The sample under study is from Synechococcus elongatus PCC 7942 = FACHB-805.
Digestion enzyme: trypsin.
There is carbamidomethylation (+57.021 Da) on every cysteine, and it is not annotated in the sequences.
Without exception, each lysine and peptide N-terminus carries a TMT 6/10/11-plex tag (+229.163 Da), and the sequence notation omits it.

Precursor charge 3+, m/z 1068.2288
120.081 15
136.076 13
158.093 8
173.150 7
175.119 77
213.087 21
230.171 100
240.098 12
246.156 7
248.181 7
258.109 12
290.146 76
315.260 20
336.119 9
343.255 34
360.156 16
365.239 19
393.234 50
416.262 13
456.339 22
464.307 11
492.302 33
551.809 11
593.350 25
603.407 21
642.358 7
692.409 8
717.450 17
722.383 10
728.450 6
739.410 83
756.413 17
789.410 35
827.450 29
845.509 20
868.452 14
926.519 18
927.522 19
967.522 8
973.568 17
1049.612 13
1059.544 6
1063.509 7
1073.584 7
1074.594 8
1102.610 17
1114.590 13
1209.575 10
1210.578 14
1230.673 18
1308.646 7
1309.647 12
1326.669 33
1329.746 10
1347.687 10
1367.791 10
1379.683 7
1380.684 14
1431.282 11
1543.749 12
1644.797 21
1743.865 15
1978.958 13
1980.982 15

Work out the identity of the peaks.
immonium F 120.081, immonium Y 136.076, y1-NH3 158.093, y1 175.119, PD internal 213.087, tag ion 230.171, QE-H2O internal 240.098, y2 246.156, QE internal 258.109, a1 315.260, GYD internal 336.119, b1 343.255, PDF internal 360.156, y4 416.262, b2 456.339, b3 603.407, y6 642.358, b4 717.450, y7-NH3 722.383, y7 739.410, b5 845.509, y8 868.452, y9 967.522, b6 973.568, b7 1102.610, y10 1114.590, b8 1230.673, y12-NH3 1309.647, y12 1326.669, b9 1329.746

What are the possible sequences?
LLFNQQEQVVGYDLPDFVEPPEAVAR (99%)
Probable second peptide in the scan: YVTYAVFTGDASILDDR [z=2] - y2 290.146, b2 492.302, b3 593.350, b4 756.413, y7 789.410, b5 827.450, b6 926.519, b7 1073.584, y11 1209.575, y12 1308.646, y13 1379.683